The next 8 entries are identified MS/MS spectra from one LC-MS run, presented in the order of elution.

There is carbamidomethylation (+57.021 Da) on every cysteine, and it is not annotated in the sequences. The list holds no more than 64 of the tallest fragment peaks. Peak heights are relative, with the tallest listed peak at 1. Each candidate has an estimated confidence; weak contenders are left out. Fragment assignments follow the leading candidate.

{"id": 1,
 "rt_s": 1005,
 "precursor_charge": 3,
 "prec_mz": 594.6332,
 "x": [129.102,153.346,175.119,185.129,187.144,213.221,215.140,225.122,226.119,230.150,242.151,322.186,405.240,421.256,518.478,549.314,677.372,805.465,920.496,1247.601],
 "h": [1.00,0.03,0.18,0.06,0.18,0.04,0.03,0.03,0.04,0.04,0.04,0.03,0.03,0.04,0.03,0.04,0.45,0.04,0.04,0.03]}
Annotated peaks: 677.372 = y6 | 175.119 = y1 | 805.465 = y7 | 421.256 = y3 | 920.496 = y8 | 549.314 = y4 | 230.150 = b2 | 1247.601 = y11-CH4SO | 322.186 = y2
Top hit: KTLQDEM(+15.99)DKGAQVFR
Confidence: confident, 99%
Theoretical neutral mass: 1780.8778 Da; Mass error: -0.0 ppm; Matched intensity: 38%; Bonds covered: 8 of 14; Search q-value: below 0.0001; Measured neutral mass: 1780.878 Da

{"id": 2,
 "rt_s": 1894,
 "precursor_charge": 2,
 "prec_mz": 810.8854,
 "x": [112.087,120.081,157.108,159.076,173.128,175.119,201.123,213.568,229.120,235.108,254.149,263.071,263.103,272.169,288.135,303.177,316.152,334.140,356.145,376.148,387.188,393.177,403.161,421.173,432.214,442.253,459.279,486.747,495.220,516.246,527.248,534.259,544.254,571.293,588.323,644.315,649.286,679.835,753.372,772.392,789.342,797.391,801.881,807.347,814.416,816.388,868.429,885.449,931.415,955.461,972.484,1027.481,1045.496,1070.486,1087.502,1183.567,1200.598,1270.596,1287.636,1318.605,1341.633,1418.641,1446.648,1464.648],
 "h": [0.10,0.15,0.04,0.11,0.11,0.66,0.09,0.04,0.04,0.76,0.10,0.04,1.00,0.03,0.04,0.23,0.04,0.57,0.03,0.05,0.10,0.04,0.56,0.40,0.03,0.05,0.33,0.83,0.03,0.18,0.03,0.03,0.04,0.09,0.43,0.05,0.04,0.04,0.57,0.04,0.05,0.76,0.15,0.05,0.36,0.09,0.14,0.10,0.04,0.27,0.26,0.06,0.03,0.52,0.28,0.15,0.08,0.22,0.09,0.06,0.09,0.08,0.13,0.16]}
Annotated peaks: 263.103 = b2 | 486.747 = y8^2 | 235.108 = a2 | 797.391 = y6-NH3 | 175.119 = y1 | 753.372 = y13^2 | 334.140 = b3 | 403.161 = b4-H2O | 1070.486 = y9-NH3 | 588.323 = y4 | 421.173 = b4 | 814.416 = y6 | 459.279 = y3 | 1087.502 = y9 | 955.461 = y8-NH3 | 972.484 = y8 | 303.177 = y2 | 1270.596 = y11-NH3 | 516.246 = b5-H2O | 801.881 = p-H2O^2 | 120.081 = imm(F) | 1183.567 = y10-NH3 | 868.429 = y7-NH3 | 1446.648 = b13 | 159.076 = int(AS) | 173.128 = int(SI-CO) | 112.087 = imm(R-NH3) | 387.188 = int(ASID) | 885.449 = y7 | 1341.633 = y12-NH3 | 201.123 = int(SI) | 571.293 = y4-NH3 | 1287.636 = y11 | 1200.598 = y10 | 1318.605 = b12 | 442.253 = y3-NH3 | 644.315 = y11^2 | 807.347 = b8 | 789.342 = b8-H2O | 393.177 = a4 | 649.286 = b6 | 544.254 = y9^2 | 679.835 = y12^2 | 316.152 = int(SID) | 157.108 = y1-H2O | 229.120 = int(ID) | 534.259 = b5 | 356.145 = int(PEE)
Top hit: DFASIDSAPEERQR
Confidence: confident, 99%
Theoretical neutral mass: 1619.7540 Da; Mass error: +1.4 ppm; Matched intensity: 93%; Bonds covered: 12 of 13; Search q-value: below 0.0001; Measured neutral mass: 1619.756 Da

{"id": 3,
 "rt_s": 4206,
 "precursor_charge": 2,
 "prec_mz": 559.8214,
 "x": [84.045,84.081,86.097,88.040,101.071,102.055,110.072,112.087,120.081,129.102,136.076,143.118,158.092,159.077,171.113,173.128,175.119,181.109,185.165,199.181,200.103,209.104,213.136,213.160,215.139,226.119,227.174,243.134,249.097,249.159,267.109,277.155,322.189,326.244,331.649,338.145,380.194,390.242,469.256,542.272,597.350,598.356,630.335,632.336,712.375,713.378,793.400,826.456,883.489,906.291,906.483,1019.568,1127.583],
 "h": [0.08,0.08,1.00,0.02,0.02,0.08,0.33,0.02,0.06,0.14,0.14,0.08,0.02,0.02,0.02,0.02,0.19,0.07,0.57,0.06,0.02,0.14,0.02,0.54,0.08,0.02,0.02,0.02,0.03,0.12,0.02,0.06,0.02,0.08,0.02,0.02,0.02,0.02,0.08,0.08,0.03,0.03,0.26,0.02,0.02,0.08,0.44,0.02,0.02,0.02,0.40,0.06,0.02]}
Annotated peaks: 86.097 = imm(L/I) | 185.165 = a2 | 213.160 = b2 | 793.400 = y6 | 906.483 = y7 | 630.335 = y5 | 175.119 = y1 | 136.076 = imm(Y) | 249.159 = int(LY-CO) | 326.244 = b3 | 542.272 = y4-NH3 | 199.181 = int(LL-CO) | 277.155 = int(LY) | 1019.568 = y8 | 112.087 = imm(R-NH3) | 227.174 = int(LL) | 158.092 = y1-NH3
Top hit: VLLYAPTWR
Confidence: probable, 95%
Theoretical neutral mass: 1117.6284 Da; Mass error: -0.2 ppm; Matched intensity: 70%; Bonds covered: 5 of 8; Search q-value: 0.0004; Measured neutral mass: 1117.628 Da

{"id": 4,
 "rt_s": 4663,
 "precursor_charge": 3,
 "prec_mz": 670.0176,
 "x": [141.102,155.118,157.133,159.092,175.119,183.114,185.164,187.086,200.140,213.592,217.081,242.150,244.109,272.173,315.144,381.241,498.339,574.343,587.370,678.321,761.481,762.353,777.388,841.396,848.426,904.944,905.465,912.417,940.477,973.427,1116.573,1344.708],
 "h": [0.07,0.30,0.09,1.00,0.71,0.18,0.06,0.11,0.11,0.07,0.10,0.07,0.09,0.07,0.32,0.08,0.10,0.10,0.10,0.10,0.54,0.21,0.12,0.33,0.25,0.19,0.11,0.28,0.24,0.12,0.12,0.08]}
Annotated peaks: 159.092 = imm(W) | 175.119 = y1 | 761.481 = y6 | 940.477 = y16^2 | 762.353 = b7 | 904.944 = y15^2 | 183.114 = b2-NH3 | 1116.573 = y9-NH3 | 200.140 = b2 | 574.343 = y4-NH3 | 244.109 = int(GW) | 381.241 = y6^2 | 1344.708 = y11-NH3 | 242.150 = int(IQ)
Top hit: KAGGWFDIQEDGILFRR
Confidence: probable, 90%
Theoretical neutral mass: 2007.0326 Da; Mass error: -0.8 ppm; Matched intensity: 58%; Bonds covered: 5 of 16; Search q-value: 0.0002; Measured neutral mass: 2007.031 Da

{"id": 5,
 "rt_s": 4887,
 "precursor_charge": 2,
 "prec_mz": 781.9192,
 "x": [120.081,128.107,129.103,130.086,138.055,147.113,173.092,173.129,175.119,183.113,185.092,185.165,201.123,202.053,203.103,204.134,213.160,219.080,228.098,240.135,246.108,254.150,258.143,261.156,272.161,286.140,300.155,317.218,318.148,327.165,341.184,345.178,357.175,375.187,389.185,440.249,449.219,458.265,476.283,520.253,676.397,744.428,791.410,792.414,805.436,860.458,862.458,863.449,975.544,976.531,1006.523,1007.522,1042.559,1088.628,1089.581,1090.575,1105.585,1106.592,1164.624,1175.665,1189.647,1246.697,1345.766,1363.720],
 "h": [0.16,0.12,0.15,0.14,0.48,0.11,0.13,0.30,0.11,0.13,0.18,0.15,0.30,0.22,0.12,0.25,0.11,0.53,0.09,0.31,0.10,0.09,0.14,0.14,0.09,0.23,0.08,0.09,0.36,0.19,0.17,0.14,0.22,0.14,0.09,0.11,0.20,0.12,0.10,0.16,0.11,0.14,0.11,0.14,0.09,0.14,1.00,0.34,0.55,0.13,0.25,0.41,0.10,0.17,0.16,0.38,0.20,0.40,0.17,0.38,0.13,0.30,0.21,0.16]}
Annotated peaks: 862.458 = y10 | 975.544 = y11 | 204.134 = y2 | 286.140 = b3-H2O | 357.175 = b4-H2O | 449.219 = y5 | 185.092 = b2-H2O | 520.253 = y6 | 1089.581 = y12 | 129.103 = y1-H2O | 375.187 = b4 | 130.086 = y1-NH3 | 261.156 = y3 | 203.103 = b2 | 791.410 = y9 | 147.113 = y1 | 254.150 = int(TAV-H2O) | 272.161 = int(TAV)
Top hit: TTTAVNIASALAGMGGK
Confidence: probable, 90%
Alternative assignments: VTGSIVFDGQELLGK, unlikely, 5%
Another sequence also explains some of the peaks.
Theoretical neutral mass: 1561.8134 Da; Mass error: +6.7 ppm; Matched intensity: 31%; Bonds covered: 11 of 16; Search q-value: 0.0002; Measured neutral mass: 1561.824 Da
Probably mixed in: AM(+15.99)VASLLGETVSTLR (2+, m/z 782.42): 175.119 = y1 | 219.080 = b2 | 318.148 = b3 | 389.185 = b4 | 476.283 = y4 | 676.397 = y6 | 1088.628 = y10 | 1175.665 = y11 | 1246.697 = y12 | 1345.766 = y13

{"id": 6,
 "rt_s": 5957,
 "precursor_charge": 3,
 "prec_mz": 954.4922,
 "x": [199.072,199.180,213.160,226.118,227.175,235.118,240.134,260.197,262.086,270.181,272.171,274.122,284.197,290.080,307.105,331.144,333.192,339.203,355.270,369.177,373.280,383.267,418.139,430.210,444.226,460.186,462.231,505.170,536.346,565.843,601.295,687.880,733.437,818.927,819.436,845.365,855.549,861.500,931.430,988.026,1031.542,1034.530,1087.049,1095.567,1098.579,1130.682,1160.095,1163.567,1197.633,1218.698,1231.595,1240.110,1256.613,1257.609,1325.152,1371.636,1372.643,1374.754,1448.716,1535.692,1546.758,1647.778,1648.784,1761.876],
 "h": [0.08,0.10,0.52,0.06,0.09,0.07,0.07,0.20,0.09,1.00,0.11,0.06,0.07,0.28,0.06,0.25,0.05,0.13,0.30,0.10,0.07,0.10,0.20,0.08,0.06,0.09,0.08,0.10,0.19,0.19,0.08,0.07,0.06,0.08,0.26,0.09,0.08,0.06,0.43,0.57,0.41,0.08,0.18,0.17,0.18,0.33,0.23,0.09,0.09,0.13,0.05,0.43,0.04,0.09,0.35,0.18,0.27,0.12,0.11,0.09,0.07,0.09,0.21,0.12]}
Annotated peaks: 270.181 = b3 | 988.026 = y16^2 | 213.160 = b2 | 1240.110 = y20^2 | 1031.542 = y17^2 | 1325.152 = y22^2 | 1130.682 = y9 | 355.270 = a4 | 290.080 = int(CE) | 331.144 = int(GLC) | 1160.095 = y19^2 | 418.139 = int(CEQ) | 565.843 = y9^2 | 1087.049 = y18-NH3^2 | 1095.567 = y18^2 | 339.203 = int(PQL) | 1374.754 = y11 | 505.170 = int(CEQS) | 199.180 = int(LL-CO) | 383.267 = b4 | 262.086 = int(CE-CO) | 460.186 = int(GLCE) | 227.175 = int(LL) | 601.295 = int(PQLFD) | 818.927 = y13^2 | 687.880 = y11^2 | 284.197 = int(IGL) | 226.118 = int(PQ) | 274.122 = int(LC) | 444.226 = int(IGLC) | 733.437 = y6 | 861.500 = y7 | 1231.595 = y20-NH3^2
Top hit: VIGLCEQSPQLFDEDIRQNLLFAR
Confidence: confident, 99%
Theoretical neutral mass: 2860.4542 Da; Mass error: +0.2 ppm; Matched intensity: 64%; Bonds covered: 12 of 23; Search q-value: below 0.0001; Measured neutral mass: 2860.455 Da

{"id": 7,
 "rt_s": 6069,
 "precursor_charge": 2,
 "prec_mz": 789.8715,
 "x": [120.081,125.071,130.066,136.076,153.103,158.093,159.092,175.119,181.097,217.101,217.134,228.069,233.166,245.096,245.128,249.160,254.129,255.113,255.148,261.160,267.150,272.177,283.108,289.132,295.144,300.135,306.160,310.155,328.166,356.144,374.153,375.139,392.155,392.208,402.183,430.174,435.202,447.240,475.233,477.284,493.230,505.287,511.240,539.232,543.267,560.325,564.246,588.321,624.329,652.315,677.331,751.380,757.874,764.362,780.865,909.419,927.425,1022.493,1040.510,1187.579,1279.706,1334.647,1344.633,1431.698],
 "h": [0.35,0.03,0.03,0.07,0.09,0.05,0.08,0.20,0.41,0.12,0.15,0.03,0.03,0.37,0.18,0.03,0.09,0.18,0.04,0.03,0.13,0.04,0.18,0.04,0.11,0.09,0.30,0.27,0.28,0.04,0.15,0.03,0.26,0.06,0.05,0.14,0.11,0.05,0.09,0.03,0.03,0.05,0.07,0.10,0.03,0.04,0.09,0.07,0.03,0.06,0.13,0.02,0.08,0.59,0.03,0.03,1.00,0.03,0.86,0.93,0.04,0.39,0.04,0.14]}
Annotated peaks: 927.425 = y7 | 1187.579 = y9 | 1040.510 = y8 | 764.362 = y6 | 181.097 = b2-CH4SO | 1334.647 = y10 | 245.096 = b2 | 120.081 = imm(F) | 306.160 = y2 | 328.166 = b3-CH4SO | 175.119 = y1 | 245.128 = int(PF) | 217.134 = int(PF-CO) | 374.153 = b3-H2O | 1431.698 = y11 | 267.150 = int(FF-CO) | 677.331 = y5 | 217.101 = a2 | 295.144 = int(FF) | 435.202 = y3 | 539.232 = b4 | 475.233 = b4-CH4SO | 564.246 = y4 | 757.874 = p-CH4SO^2 | 511.240 = a4 | 136.076 = imm(Y) | 588.321 = b5-CH4SO | 652.315 = b5 | 158.093 = y1-NH3 | 289.132 = y2-NH3 | 909.419 = y7-H2O | 780.865 = p-H2O^2 | 261.160 = int(FL) | 233.166 = int(FL-CO) | 493.230 = int(YSLE) | 1022.493 = y8-H2O | 751.380 = b6-CH4SO
Top hit: M(+15.99)PFFLYSLEEMR
Confidence: confident, 99%
Theoretical neutral mass: 1577.7258 Da; Mass error: +1.7 ppm; Matched intensity: 79%; Bonds covered: 11 of 11; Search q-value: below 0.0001; Measured neutral mass: 1577.728 Da

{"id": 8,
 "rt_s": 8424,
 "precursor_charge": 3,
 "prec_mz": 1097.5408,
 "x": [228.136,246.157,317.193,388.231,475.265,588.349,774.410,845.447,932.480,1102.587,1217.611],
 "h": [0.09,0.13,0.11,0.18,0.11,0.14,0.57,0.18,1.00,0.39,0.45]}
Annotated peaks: 932.480 = y10 | 774.410 = y8 | 1217.611 = y13 | 1102.587 = y12 | 845.447 = y9 | 388.231 = y4 | 588.349 = y6 | 246.157 = y2 | 475.265 = y5 | 317.193 = y3 | 228.136 = b2
Top hit: NLLNDTNDLAVVFDTADELDGLSAGELSAAAR
Confidence: probable, 90%
Theoretical neutral mass: 3289.5950 Da; Mass error: +1.7 ppm; Matched intensity: 100%; Bonds covered: 11 of 31; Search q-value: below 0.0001; Measured neutral mass: 3289.601 Da

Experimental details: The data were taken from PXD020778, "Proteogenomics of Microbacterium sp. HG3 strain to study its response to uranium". This sample is of Microbacterium sp. origin. Sample details: strain: HG3. Protein digestion was performed with trypsin. Instrument: Q Exactive HF.